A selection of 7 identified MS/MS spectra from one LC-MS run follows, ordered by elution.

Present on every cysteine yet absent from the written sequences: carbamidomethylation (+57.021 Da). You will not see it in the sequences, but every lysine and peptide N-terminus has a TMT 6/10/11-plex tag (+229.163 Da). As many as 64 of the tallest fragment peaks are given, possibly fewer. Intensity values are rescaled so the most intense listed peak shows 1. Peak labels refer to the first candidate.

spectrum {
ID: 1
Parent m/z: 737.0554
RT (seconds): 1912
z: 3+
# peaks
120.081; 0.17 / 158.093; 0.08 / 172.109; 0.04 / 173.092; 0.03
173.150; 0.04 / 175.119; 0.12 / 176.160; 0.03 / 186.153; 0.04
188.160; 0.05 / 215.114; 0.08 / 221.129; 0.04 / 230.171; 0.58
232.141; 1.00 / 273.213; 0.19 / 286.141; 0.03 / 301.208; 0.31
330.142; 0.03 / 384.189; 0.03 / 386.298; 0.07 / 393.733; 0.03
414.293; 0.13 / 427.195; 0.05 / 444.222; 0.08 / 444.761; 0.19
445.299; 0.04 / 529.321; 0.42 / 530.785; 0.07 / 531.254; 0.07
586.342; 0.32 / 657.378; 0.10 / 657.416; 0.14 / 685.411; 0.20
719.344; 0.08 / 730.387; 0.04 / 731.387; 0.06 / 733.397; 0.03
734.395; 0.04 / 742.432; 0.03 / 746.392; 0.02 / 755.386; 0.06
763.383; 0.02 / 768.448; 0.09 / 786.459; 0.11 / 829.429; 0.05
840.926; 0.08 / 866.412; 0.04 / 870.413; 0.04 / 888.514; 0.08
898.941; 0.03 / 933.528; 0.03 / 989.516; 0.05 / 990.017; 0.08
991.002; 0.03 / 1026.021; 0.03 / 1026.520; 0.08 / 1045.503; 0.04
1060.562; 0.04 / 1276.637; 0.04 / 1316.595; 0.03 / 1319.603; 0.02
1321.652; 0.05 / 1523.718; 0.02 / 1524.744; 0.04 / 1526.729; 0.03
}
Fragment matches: 175.119 y1 +R, 232.141 y2 +G, 444.222 y4 +PD, 531.254 y5 +S, 888.514 y6 +K, 444.761 y6++, 1060.562 y8 +GD, 530.785 y8++, 1276.637 y10 +SE, 1524.744 y12 +TF, 840.926 y14++ +GV, 301.208 b1 +A, 414.293 b2 +I, 529.321 b3 +D, 586.342 b4 +G, 685.411 b5 +V, 786.459 b6 +T, 933.528 b7 +F, 1321.652 b11, 989.516 b15++, 158.093 y1-NH3, 215.114 y2-NH3, 330.142 y3-NH3, 427.195 y4-NH3, 768.448 b6-H2O, 273.213 a1, 386.298 a2, 657.416 a5, 731.387 precursor-NH3+++, 286.141 int(IDG), 445.299 int(KS), 657.378 int(DKSP), 120.081 imm. F, 230.171 tag ion, 990.017 b15++ isotope
Hits:
- AIDGVTFSEGDKSPDGR - almost certain
Elemental formula: C89[13C]8H155N23[15N]2O33; Precursor mass error: +0.7 ppm; Backbone bonds with an ion: 13 of 16

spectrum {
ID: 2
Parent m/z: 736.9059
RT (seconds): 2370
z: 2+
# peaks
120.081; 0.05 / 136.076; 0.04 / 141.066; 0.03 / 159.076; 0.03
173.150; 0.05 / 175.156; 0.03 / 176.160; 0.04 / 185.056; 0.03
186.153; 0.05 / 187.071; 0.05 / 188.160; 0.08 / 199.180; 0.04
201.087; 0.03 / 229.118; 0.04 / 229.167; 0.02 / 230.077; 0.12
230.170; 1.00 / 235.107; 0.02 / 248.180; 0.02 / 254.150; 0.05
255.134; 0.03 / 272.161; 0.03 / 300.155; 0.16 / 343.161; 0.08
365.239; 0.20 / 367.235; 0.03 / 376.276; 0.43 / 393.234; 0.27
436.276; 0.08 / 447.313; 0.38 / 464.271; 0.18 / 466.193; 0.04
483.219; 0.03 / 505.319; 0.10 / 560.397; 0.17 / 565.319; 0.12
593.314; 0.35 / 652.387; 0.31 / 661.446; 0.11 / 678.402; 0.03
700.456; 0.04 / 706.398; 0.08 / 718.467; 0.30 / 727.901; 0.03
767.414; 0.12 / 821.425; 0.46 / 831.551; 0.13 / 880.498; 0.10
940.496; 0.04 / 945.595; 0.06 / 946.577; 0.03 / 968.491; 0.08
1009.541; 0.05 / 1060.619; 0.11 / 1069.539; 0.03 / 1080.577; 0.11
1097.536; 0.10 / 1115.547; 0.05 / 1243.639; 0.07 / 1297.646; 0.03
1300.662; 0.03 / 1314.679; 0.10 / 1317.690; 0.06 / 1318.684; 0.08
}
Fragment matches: 376.276 y1 +K, 505.319 y2 +E, 652.387 y3 +F, 767.414 y4 +D, 880.498 y5 +L, 1009.541 y6 +E, 1080.577 y7 +A, 393.234 b1 +Y, 464.271 b2 +A, 593.314 b3 +E, 706.398 b4 +L, 821.425 b5 +D, 968.491 b6 +F, 1097.536 b7 +E, 365.239 a1, 436.276 a2, 565.319 a3, 678.402 a4, 940.496 a6, 1069.539 a7, 727.901 precursor-H2O++, 201.087 int(AE), 229.118 int(LD), 120.081 imm. F, 136.076 imm. Y, 230.170 tag ion
Hits:
- YAELDFEK - almost certain
Elemental formula: C63[13C]8H107N11[15N]2O20; Precursor mass error: +0.5 ppm; Backbone bonds with an ion: 7 of 7

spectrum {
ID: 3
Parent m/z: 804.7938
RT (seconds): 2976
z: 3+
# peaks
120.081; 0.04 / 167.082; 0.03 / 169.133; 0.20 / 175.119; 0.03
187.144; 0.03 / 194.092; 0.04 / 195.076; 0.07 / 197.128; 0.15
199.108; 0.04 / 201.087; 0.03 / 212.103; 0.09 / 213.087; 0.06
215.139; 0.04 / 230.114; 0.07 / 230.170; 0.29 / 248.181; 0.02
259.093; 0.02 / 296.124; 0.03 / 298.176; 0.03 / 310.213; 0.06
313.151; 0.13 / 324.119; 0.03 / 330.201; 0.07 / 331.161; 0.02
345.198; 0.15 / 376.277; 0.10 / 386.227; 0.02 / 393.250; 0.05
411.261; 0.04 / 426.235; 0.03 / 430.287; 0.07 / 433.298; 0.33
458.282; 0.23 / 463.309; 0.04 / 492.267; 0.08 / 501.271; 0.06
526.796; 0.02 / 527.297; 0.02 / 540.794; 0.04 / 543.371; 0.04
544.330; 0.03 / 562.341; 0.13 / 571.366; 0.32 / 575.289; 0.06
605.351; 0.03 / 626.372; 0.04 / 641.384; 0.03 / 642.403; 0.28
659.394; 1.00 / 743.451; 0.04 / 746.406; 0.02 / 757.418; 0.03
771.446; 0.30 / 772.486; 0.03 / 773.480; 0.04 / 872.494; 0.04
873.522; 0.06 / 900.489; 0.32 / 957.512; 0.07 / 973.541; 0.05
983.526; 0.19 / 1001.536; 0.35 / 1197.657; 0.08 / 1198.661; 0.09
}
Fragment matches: 376.277 y1 +K, 433.298 y2 +G, 562.341 y3 +E, 659.394 y4 +P, 330.201 y4++, 873.522 y6 +TL, 345.198 b1 +D, 458.282 b2 +I, 571.366 b3 +I, 642.403 b4 +A, 771.446 b5 +E, 900.489 b6 +E, 1001.536 b7 +T, 1197.657 b9 +PV, 544.330 y3-H2O, 641.384 y4-H2O, 983.526 b7-H2O, 430.287 a2, 543.371 a3, 743.451 a5, 872.494 a6, 973.541 a7, 169.133 int(PV-CO), 187.144 int(LT-CO), 197.128 int(PV), 199.108 int(TP), 201.087 int(AE), 212.103 int(TQ-H2O), 215.139 int(LT), 230.114 int(TQ), 259.093 int(EE), 298.176 int(TPV), 310.213 int(PVL), 313.151 int(TQT-H2O), 331.161 int(TQT), 411.261 int(TPVL), 230.170 tag ion, 1198.661 b9 isotope
Hits:
- DIIAEETPVLTQTLPEGK - almost certain
Elemental formula: C102[13C]8H184N22[15N]2O35; Precursor mass error: +1.3 ppm; Backbone bonds with an ion: 13 of 17

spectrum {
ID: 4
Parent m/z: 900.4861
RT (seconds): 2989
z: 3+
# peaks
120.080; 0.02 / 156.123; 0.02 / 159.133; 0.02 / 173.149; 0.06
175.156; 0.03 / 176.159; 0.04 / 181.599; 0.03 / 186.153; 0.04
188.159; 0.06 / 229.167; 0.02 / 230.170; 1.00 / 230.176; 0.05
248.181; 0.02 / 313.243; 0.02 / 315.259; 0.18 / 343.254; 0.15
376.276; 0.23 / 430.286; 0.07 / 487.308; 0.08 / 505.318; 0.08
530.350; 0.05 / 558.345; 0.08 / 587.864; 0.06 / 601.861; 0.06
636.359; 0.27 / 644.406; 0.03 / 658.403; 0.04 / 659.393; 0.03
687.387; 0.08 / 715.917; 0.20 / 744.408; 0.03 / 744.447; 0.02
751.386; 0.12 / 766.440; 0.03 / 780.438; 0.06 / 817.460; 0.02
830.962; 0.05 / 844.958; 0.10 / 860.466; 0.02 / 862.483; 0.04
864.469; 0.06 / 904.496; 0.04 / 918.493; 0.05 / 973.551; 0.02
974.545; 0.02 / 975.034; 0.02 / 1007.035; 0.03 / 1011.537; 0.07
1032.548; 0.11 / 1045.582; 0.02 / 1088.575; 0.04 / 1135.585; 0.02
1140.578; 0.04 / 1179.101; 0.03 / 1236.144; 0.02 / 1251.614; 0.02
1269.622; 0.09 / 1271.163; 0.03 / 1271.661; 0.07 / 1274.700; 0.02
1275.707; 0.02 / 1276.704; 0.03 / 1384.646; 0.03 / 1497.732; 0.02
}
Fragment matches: 376.276 y1 +K, 505.318 y2 +E, 636.359 y3 +M, 751.386 y4 +D, 864.469 y5 +L, 1011.537 y6 +F, 1140.578 y7 +E, 1269.622 y8 +E, 1384.646 y9 +D, 1497.732 y10 +L, 1007.035 y13++ +GTK, 1135.585 y16++ +GAE, 1179.101 y17++ +S, 343.254 b1 +I, 430.286 b2 +S, 487.308 b3 +G, 558.345 b4 +A, 687.387 b5 +E, 744.408 b6 +G, 601.861 b8++ +TK, 658.403 b9++ +L, 715.917 b10++ +D, 780.438 b11++ +E, 844.958 b12++ +E, 918.493 b13++ +F, 975.034 b14++ +L, 1032.548 b15++ +D, 1251.614 y8-H2O, 315.259 a1, 530.350 a4, 659.393 a5, 120.080 imm. F, 230.170 tag ion
Hits:
- ISGAEGTKLDEEFLDMEK - almost certain
Elemental formula: C110[13C]12H198N23[15N]3O39S; Precursor mass error: +0.8 ppm; Backbone bonds with an ion: 16 of 17

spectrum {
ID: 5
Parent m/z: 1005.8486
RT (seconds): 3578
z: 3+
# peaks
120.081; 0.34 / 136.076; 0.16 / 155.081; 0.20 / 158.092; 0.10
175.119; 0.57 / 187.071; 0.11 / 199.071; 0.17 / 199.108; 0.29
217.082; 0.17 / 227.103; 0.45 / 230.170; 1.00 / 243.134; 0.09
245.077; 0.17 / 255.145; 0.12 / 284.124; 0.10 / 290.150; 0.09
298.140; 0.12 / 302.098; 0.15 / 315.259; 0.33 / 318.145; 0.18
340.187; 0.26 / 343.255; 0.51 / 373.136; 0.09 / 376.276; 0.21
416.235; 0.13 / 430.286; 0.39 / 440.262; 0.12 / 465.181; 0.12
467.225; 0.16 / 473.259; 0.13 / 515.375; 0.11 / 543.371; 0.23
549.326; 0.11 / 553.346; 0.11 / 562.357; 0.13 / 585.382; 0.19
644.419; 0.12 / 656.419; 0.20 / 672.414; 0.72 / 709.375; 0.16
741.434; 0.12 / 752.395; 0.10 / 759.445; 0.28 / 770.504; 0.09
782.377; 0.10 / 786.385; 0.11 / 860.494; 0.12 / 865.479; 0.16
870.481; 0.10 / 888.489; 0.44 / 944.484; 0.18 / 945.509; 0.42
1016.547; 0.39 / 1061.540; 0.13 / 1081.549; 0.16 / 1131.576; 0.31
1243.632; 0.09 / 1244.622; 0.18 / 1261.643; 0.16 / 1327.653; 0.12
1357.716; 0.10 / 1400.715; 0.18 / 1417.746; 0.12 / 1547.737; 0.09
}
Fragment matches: 175.119 y1 +R, 440.262 y4 +PAP, 553.346 y5 +L, 343.255 b1 +L, 585.382 b3 +IE, 656.419 b4 +A, 158.092 y1-NH3, 255.145 y2-NH3, 1327.653 y11-H2O, 315.259 a1, 136.076 imm. Y, 230.170 tag ion
Hits:
- LIEAIEQAELDSECYSRPELPAPR - highly likely
Elemental formula: C128[13C]4H212N33[15N]O44S; Precursor mass error: +0.6 ppm; Backbone bonds with an ion: 6 of 23

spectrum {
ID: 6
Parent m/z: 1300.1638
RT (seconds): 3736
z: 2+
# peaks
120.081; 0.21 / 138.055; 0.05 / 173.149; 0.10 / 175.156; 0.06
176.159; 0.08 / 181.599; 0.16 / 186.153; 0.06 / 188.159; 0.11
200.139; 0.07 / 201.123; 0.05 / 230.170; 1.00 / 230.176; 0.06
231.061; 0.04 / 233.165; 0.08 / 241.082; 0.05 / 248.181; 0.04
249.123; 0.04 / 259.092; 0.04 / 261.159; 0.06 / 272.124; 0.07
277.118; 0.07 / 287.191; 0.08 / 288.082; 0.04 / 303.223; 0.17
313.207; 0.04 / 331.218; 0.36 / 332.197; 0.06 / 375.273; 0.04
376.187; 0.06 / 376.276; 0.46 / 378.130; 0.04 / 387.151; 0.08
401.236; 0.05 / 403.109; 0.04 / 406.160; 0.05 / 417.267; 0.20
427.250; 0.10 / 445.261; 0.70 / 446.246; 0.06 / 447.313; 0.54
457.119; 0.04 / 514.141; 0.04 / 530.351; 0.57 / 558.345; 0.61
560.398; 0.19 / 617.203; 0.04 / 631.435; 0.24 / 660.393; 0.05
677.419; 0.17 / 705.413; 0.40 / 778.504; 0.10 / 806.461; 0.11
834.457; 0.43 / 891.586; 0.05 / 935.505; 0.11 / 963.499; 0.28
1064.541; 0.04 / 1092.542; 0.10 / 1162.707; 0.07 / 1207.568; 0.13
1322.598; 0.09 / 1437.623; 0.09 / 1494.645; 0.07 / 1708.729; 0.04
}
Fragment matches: 376.276 y1 +K, 447.313 y2 +A, 560.398 y3 +I, 631.435 y4 +A, 778.504 y5 +F, 891.586 y6 +L, 1162.707 y9 +GVD, 331.218 b1 +T, 445.261 b2 +N, 558.345 b3 +L, 705.413 b4 +F, 834.457 b5 +E, 963.499 b6 +E, 1092.542 b7 +E, 1207.568 b8 +D, 1322.598 b9 +D, 1437.623 b10 +D, 1494.645 b11 +G, 1708.729 b13 +VD, 427.250 b2-H2O, 303.223 a1, 417.267 a2, 530.351 a3, 677.419 a4, 806.461 a5, 935.505 a6, 1064.541 a7, 231.061 int(DD), 233.165 int(LF-CO), 241.082 int(EE-H2O), 249.123 int(FE-CO), 259.092 int(EE), 261.159 int(LF), 272.124 int(DGV), 277.118 int(FE), 288.082 int(DDG), 332.197 int(LFA), 376.187 int(DLF), 387.151 int(DDGV), 403.109 int(DDDG), 406.160 int(FEE), 120.081 imm. F, 230.170 tag ion
Hits:
- TNLFEEEDDDGVDLFAIAK - almost certain
Elemental formula: C110[13C]8H181N23[15N]2O40; Precursor mass error: +0.9 ppm; Backbone bonds with an ion: 17 of 18

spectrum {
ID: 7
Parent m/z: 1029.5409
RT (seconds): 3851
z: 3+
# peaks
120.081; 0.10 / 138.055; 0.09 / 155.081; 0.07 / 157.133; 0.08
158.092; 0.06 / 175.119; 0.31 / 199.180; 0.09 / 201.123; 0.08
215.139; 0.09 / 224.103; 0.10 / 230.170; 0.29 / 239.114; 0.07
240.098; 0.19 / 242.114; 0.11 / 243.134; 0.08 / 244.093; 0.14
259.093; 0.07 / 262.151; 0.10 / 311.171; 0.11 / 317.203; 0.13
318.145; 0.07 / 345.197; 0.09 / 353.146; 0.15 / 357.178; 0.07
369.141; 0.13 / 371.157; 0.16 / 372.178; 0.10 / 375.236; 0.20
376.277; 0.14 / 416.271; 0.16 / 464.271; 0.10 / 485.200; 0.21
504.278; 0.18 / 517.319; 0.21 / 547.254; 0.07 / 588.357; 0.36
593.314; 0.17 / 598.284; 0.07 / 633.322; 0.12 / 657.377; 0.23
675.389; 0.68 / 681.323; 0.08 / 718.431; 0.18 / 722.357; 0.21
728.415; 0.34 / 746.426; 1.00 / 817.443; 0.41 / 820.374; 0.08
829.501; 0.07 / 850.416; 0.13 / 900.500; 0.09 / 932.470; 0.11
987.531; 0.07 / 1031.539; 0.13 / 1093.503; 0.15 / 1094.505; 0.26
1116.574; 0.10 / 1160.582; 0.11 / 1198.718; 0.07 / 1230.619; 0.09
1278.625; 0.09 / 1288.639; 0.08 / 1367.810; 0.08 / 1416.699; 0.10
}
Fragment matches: 175.119 y1 +R, 262.151 y2 +S, 375.236 y3 +L, 504.278 y4 +E, 633.322 y5 +E, 817.443 y7 +AL, 932.470 y8 +D, 1031.539 y9 +V, 1160.582 y10 +E, 1288.639 y11 +Q, 1416.699 y12 +Q, 317.203 b1 +S, 416.271 b2 +V, 517.319 b3 +T, 588.357 b4 +A, 675.389 b5 +S, 746.426 b6 +A, 900.500 b8 +PG, 987.531 b9 +S, 1116.574 b10 +E, 1230.619 b11 +N, 158.092 y1-NH3, 657.377 b5-H2O, 728.415 b6-H2O, 718.431 a6, 155.081 int(PG), 201.123 int(VT), 215.139 int(LT), 224.103 int(PGS-H2O), 242.114 int(PGS), 243.134 int(LE), 244.093 int(EN), 259.093 int(EE), 357.178 int(ENL), 371.157 int(PGSE), 372.178 int(LEE), 485.200 int(PGSEN), 598.284 int(PGSENL), 230.170 tag ion
Hits:
- SVTASAPGSENLTLIQQEVDALEELSR - almost certain
Elemental formula: C128[13C]4H221N34[15N]O49; Precursor mass error: +0.9 ppm; Backbone bonds with an ion: 21 of 26

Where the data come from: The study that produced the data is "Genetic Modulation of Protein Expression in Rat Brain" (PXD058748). organism=Rattus norvegicus. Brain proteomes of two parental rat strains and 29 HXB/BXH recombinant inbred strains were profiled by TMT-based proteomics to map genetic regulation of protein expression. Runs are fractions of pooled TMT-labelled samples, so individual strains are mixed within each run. Conditions of this sample: material: whole brain. The proteins underwent trypsin digestion. Acquisition: HCD on Orbitrap Fusion.